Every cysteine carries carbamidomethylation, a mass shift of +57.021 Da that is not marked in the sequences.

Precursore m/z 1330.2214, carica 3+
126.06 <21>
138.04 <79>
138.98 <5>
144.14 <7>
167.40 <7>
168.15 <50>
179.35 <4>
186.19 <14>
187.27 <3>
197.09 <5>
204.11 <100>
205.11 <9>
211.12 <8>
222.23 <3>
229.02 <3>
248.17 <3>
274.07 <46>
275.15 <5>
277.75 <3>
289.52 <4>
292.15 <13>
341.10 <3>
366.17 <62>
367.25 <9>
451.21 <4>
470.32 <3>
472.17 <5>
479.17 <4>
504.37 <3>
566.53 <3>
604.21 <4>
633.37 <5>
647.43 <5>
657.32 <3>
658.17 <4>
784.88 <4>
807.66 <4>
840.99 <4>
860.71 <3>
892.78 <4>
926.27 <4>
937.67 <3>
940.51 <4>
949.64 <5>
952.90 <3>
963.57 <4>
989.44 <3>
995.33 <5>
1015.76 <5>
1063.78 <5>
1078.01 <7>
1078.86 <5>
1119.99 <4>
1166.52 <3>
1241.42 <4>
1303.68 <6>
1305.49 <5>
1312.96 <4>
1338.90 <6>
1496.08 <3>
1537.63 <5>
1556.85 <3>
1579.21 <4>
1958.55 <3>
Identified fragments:
b_2++ 138.04
y_2++ 168.15
y_9-H2O 1166.52
Putative IDs:
- NCVDENECATGFHRCGPNSVCINLPGSYRCECR | 60%
- something else | 40%
Measured neutral mass: 3987.642 Da

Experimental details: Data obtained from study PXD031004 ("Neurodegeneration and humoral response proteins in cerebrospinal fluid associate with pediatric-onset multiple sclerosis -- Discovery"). The sample was prepared from Homo sapiens. The sample: material: cerebrospinal fluid; time: first demyelinating attack. Peptides were generated by digestion with trypsin. Spectra were acquired on Orbitrap Fusion. Expect fragment mass errors of up to 0.5 m/z.